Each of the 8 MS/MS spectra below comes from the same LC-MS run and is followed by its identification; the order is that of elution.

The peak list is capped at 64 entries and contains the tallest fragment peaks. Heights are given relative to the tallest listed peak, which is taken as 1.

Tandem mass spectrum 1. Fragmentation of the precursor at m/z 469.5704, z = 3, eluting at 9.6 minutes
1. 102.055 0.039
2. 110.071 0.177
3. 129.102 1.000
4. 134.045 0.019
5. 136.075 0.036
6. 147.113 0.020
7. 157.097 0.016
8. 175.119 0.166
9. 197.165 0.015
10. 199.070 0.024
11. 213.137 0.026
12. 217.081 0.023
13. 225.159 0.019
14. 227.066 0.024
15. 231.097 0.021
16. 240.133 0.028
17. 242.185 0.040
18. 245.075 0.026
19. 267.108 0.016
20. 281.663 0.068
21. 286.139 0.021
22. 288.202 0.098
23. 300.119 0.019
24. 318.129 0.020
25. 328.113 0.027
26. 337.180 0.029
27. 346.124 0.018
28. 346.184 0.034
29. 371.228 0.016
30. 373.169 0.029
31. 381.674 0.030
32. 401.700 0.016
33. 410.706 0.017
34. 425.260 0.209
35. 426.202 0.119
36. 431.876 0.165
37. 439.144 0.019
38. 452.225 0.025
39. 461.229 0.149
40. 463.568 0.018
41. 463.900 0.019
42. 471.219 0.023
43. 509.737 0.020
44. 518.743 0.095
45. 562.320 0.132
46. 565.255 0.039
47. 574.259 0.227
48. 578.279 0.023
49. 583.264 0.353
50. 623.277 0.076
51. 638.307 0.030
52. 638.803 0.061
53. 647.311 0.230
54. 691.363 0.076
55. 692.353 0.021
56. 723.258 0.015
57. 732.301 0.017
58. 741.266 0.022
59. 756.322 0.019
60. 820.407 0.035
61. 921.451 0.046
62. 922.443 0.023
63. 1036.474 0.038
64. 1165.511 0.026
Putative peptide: IKEDTEEHHLR
Confidence in the match: 99%
Molecular formula: C59H95N19O21
Peak assignments: y9 2+ (583.264); y10 2+ (647.311); y9-H2O 2+ (574.259); y3 (425.260); imm H (110.071); y1 (175.119); y10 3+ (431.876); y7 2+ (461.229); y4 (562.320); y2 (288.202); y8 2+ (518.743); y5 (691.363); y4 2+ (281.663); y10-NH3 2+ (638.803); y7 (921.451); b2 (242.185); imm E (102.055); y8 (1036.474); y6 (820.407); y5 2+ (346.184); y10-H2O 2+ (638.307); internal KED (373.169); y5-H2O 2+ (337.180); internal EDT-H2O (328.113); internal ED (245.075); y3 2+ (213.137); y9 (1165.511); y7-H2O 2+ (452.225); internal DT-H2O (199.070); internal ED-H2O (227.066); internal DT (217.081); internal TE (231.097); y8-H2O 2+ (509.737); parent-NH3 3+ (463.900); b2-NH3 (225.159); internal EDT (346.124); parent-H2O 3+ (463.568); y6 2+ (410.706); y6-H2O 2+ (401.700); b3 (371.228); internal EH (267.108)

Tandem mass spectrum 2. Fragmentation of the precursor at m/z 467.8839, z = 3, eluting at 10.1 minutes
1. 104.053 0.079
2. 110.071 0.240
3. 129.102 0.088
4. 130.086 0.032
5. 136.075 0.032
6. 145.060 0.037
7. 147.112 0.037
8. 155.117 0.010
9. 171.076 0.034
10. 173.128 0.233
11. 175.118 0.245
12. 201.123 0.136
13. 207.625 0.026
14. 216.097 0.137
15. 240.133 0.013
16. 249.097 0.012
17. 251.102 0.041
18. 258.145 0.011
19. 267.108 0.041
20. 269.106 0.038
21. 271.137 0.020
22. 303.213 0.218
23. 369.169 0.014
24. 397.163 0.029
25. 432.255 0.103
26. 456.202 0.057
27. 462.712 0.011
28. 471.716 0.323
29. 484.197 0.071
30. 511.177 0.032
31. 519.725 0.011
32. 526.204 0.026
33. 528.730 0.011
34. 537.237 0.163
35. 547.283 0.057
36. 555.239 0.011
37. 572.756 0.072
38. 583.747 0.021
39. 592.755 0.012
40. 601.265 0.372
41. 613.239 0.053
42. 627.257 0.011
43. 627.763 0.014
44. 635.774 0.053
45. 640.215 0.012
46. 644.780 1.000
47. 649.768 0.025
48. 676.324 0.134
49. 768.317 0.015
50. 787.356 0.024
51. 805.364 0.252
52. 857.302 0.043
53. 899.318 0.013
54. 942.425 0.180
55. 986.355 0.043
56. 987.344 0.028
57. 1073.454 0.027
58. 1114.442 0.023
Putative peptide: ISGAMHEEDEKR
Confidence in the match: 99%
Molecular formula: C56H92N18O22S | Source protein: Exportin-1 (XPO1, O14980)
Peak assignments: y11 2+ (644.780); y10 2+ (601.265); y7 2+ (471.716); y6 (805.364); y1 (175.118); imm H (110.071); a2 (173.128); y2 (303.213); y7 (942.425); y8 2+ (537.237); internal SGA (216.097); b2 (201.123); y5 (676.324); y3 (432.255); imm M (104.053); y9 2+ (572.756); y4 (547.283); y11-H2O 2+ (635.774); internal HE (267.108); internal MH (269.106); internal SG (145.060); internal HEED (511.177); internal GAMH (397.163); y3-H2O 2+ (207.625); y6-H2O (787.356); b3-H2O (240.133); internal HE-H2O (249.097); y10-NH3 2+ (592.755); b3 (258.145); y7-H2O 2+ (462.712)

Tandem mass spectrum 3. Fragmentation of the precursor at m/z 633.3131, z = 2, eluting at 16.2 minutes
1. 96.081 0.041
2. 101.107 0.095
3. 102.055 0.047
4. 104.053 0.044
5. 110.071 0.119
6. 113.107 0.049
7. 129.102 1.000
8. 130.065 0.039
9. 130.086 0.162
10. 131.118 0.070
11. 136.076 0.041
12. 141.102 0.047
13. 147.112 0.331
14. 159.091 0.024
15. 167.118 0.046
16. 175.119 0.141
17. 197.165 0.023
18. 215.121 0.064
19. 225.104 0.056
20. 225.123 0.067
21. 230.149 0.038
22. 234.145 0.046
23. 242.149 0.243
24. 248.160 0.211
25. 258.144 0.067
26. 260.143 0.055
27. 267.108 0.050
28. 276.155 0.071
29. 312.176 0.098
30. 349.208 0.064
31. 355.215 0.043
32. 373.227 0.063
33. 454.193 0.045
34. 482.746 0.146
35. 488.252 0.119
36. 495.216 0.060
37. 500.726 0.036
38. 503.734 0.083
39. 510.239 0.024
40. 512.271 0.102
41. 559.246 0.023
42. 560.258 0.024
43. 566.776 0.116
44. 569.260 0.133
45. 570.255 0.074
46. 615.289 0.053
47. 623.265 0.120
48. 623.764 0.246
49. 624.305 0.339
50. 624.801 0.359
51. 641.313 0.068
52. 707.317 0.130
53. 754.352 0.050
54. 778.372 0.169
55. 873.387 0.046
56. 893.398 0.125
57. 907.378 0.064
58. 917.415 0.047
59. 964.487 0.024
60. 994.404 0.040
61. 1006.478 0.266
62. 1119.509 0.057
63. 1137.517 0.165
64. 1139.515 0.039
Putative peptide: KMLDHEYTTK
Confidence in the match: 99%
Molecular formula: C55H88N14O18S | Source protein: DNA topoisomerase 1 (TOP1, P11387)
Peak assignments: y1-H2O (129.102); parent-NH3 2+ (624.801); parent-H2O 2+ (624.305); y1 (147.112); y8 (1006.478); y2 (248.160); y6 (778.372); y9 (1137.517); y1-NH3 (130.086); y9 2+ (569.260); y7 (893.398); imm H (110.071); b4 (488.252); y4 (512.271); a1 (101.107); y5 (641.313); y3 (349.208); b3 (373.227); internal LDHE (495.216); b9 (1119.509); b2 (260.143); b6 (754.352); internal HE (267.108); b7 (917.415); imm E (102.055); imm M (104.053); b3-H2O (355.215); imm Y (136.076); y2-H2O (230.149); b8-H2O 2+ (500.726); b9 2+ (560.258)

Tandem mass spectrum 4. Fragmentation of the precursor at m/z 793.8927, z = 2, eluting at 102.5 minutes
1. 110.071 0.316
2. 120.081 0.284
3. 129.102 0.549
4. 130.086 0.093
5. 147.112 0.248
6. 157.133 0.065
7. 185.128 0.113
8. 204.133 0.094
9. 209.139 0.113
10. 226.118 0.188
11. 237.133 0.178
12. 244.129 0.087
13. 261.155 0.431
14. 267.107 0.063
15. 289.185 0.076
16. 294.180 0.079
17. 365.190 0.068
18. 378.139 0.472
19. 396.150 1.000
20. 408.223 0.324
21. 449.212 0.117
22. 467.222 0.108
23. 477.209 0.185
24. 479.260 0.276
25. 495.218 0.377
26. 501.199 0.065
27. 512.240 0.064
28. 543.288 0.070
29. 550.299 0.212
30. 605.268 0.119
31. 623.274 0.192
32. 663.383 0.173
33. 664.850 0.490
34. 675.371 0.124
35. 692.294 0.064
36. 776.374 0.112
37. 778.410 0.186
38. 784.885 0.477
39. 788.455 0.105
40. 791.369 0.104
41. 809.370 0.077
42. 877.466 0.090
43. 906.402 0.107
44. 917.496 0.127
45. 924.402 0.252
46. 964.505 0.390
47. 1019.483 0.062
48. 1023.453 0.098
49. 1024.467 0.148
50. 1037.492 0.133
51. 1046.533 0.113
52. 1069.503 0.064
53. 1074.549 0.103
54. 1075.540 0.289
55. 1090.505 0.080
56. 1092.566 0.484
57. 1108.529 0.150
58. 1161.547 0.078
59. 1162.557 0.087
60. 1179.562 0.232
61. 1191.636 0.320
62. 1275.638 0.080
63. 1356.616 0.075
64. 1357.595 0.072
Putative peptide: EEHVQSVDIAAFNK
Confidence in the match: 99%
Molecular formula: C69H107N19O24 | Source protein: Elongation factor 1-delta (EEF1D, P29692)
Peak assignments: b3 (396.150); y1-H2O (129.102); y12 2+ (664.850); y10 (1092.566); parent-H2O 2+ (784.885); b3-H2O (378.139); y2 (261.155); y9 (964.505); b4 (495.218); y3 (408.223); y11 (1191.636); imm H (110.071); y10-NH3 (1075.540); imm F (120.081); y4 (479.260); b8 (924.402); y1 (147.112); b11 (1179.562); y5 (550.299); b5 (623.274); y7 (778.410); b4-H2O (477.209); internal HV (237.133); y6 (663.383); b10 (1108.529); b9 (1037.492); b5-H2O (605.268); internal HV-CO (209.139); internal IA (185.128); a4 (467.222); b8-H2O (906.402); b7-H2O (791.369); y10-H2O (1074.549); y1-NH3 (130.086); y8 (877.466); b11-H2O M+1 (1162.557); y2-NH3 (244.129); b10-H2O (1090.505); b11-H2O (1161.547); b7 (809.370); internal HVQ (365.190); internal IA-CO (157.133); b6-H2O (692.294); internal EH (267.107); b9-H2O (1019.483)

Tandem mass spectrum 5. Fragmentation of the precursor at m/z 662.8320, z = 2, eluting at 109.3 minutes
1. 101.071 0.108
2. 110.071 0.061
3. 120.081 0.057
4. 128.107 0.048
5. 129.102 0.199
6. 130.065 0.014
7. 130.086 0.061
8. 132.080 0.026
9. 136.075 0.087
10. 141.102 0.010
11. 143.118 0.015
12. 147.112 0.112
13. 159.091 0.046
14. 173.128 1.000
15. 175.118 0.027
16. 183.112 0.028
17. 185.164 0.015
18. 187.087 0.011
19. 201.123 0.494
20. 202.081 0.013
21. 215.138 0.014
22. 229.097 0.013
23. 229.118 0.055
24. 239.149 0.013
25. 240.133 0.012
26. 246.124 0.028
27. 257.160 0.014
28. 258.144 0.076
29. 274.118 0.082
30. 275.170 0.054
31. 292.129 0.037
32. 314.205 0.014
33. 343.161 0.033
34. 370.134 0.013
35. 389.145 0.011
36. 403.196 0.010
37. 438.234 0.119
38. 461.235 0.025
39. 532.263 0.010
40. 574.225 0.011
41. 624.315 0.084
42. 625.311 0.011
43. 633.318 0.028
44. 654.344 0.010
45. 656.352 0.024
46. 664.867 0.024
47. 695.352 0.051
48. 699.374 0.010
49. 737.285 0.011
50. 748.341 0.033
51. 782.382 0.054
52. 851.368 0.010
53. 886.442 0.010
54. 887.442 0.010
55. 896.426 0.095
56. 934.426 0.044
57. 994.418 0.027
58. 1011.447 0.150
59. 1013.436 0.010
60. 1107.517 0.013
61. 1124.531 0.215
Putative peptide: TVLDNSAWYQK
Confidence in the match: 99%
Molecular formula: C60H89N15O19 | Source protein: Tyrosine--tRNA ligase, mitochondrial (YARS2, Q9Y2Z4)
Peak assignments: a2 (173.128); b2 (201.123); y9 (1124.531); y1-H2O (129.102); y8 (1011.447); y3 (438.234); y1 (147.112); imm Q (101.071); y7 (896.426); imm Y (136.075); y4 (624.315); y2-NH3 (258.144); y1-NH3 (130.086); internal LD (229.118); y6 (782.382); y2 (275.170); y5 (695.352); imm W (159.091); internal YQ (292.129); internal LDN (343.161); b2-H2O (183.112); y8-NH3 (994.418); y2-H2O (257.160); b3 (314.205); y9-NH3 (1107.517); internal NS (202.081)

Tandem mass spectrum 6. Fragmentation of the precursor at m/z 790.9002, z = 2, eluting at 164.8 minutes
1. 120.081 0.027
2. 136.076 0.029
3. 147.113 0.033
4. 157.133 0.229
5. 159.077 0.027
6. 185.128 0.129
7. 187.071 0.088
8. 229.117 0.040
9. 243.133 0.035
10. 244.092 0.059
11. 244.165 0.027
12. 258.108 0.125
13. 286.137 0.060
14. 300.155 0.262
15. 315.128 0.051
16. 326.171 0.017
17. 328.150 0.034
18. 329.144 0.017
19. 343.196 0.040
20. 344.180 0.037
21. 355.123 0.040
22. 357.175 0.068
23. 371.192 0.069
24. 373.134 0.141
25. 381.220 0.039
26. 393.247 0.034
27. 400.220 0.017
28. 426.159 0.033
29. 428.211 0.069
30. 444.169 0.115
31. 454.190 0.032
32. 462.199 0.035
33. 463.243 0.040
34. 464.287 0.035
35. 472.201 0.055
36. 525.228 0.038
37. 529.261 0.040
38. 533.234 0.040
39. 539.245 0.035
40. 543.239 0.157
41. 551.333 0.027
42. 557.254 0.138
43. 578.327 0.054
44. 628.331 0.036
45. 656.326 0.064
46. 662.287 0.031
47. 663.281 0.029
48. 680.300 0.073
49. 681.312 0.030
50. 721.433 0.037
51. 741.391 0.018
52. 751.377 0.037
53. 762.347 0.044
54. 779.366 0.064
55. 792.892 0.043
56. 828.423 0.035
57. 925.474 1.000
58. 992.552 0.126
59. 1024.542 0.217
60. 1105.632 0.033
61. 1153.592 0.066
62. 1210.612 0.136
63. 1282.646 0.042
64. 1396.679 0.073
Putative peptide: AIDAGEVPSYNAFVK
Confidence in the match: 99%
Molecular formula: C72H109N17O23 | Source protein: DnaJ homolog subfamily C member 9 (DNAJC9, Q8WXX5)
Peak assignments: y8 (925.474); b3 (300.155); a2 (157.133); y9 (1024.542); internal DAGE (373.134); b6 (557.254); y11 (1210.612); b2 (185.128); internal AGE (258.108); internal DA (187.071); internal PSYNAF (680.300); y13 (1396.679); b4 (371.192); b5 (428.211); internal IDAG (357.175); y10 (1153.592); b7 (656.326); internal GEV (286.137); internal DAG (244.092); y5 (578.327); internal PSYNA (533.234); y8 2+ (463.243); internal ID (229.117); a6 (529.261); a4 (343.196); a7 (628.331); internal PSYN (462.199); b6-H2O (539.245); y7 (828.423); y4 (464.287); y3 (393.247); y1 (147.113); imm Y (136.076); imm F (120.081); internal DA-CO (159.077); y6 (741.391); a5 (400.220); internal EVP (326.171)

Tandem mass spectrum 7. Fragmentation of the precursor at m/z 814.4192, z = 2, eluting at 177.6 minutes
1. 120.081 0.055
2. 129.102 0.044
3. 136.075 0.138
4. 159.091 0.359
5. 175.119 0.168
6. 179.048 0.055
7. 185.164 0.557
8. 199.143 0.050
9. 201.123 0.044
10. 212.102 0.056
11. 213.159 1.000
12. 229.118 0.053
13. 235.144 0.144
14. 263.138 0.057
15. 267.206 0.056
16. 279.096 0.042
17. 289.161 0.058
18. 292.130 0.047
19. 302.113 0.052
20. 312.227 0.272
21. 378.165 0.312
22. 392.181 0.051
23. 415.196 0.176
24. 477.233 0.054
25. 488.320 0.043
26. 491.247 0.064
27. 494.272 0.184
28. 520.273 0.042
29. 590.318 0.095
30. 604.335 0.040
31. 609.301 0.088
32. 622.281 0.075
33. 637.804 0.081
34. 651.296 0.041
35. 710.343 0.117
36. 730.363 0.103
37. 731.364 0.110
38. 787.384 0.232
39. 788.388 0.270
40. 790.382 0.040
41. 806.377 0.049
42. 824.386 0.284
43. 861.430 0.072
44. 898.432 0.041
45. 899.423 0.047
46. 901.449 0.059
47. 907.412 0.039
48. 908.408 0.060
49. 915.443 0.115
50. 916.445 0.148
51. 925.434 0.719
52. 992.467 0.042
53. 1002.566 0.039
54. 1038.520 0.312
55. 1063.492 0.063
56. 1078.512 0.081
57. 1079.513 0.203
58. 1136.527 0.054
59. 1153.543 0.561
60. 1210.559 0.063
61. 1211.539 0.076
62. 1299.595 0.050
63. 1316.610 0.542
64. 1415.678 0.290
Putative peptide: IVVYDITNTDTFAR
Confidence in the match: 99%
Molecular formula: C73H114N18O24 | Source protein: Ras-related protein Rab-5C (RAB5C, P51148)
Peak assignments: b2 (213.159); y8 (925.434); y10 (1153.543); a2 (185.164); y11 (1316.610); y9 (1038.520); internal VYD (378.165); y12 (1415.678); y7 (824.386); b3 (312.227); y4 (494.272); y1 (175.119); internal VY-CO (235.144); imm Y (136.075); y6 (710.343); b5 (590.318); y5 (609.301); internal VYDI (491.247); y8-NH3 (908.408); internal VY (263.138); imm F (120.081); internal VVYD (477.233); y10-NH3 (1136.527); internal DI (229.118); internal YDI (392.181); internal VV (199.143); y7-H2O (806.377); internal DI-CO (201.123); internal YD (279.096)

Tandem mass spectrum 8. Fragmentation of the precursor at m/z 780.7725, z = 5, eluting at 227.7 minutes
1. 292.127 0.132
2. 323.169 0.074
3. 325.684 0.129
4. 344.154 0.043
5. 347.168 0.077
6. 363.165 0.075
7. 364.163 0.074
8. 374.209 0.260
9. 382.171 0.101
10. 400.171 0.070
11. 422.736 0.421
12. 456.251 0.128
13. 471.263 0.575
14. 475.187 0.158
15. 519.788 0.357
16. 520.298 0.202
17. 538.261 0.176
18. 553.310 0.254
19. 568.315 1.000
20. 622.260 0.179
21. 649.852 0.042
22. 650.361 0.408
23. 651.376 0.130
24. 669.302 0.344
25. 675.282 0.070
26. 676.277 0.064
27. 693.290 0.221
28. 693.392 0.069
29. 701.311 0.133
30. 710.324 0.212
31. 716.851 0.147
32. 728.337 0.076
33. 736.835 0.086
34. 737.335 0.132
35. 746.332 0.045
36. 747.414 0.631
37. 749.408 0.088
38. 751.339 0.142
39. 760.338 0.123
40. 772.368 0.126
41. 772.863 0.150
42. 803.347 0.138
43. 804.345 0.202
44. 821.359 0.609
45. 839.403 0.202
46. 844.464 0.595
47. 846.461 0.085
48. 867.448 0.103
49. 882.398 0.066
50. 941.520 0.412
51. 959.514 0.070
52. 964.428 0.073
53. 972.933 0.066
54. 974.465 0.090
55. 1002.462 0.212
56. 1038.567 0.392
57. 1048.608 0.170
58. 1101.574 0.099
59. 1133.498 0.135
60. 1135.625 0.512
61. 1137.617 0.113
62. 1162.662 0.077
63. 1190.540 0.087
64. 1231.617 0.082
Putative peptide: MSQQFAQPPGATNMIGYMGQTAYQYPPPPPPPPPSR
Confidence in the match: 90%
Molecular formula: C176H259N45O50S3 | Source protein: Probable ATP-dependent RNA helicase DDX17 (DDX17, Q92841)
Peak assignments: y11 2+ (568.315); y7 (747.414); b7 (821.359); y8 (844.464); y9 2+ (471.263); y11 (1135.625); y8 2+ (422.736); y9 (941.520); y6 (650.361); y10 (1038.567); y10 2+ (519.788); y7 2+ (374.209); y5 (553.310); b5 (622.260); internal PPGATN (538.261); b7-H2O (803.347); internal YQ (292.127); y6 2+ (325.684); y4 (456.251); internal QFA (347.168); internal AYQ (363.165); internal QPP (323.169); b6-H2O (675.282); b6-NH3 (676.277); internal SQQ (344.154); y12 2+ (649.852)

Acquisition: This one is from Homo sapiens. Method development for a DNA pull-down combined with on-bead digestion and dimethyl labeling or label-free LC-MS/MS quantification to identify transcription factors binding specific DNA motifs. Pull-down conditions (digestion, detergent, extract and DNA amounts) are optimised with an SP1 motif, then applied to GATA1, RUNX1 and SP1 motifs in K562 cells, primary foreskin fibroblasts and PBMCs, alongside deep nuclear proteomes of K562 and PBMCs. Sample details: strain: K562; treatment: none (nuclear proteome); extract: nuclear extract, FASP digest; method: label-free, SAX fractionation; fraction: SAX pH 8. Ions fragmented via HCD.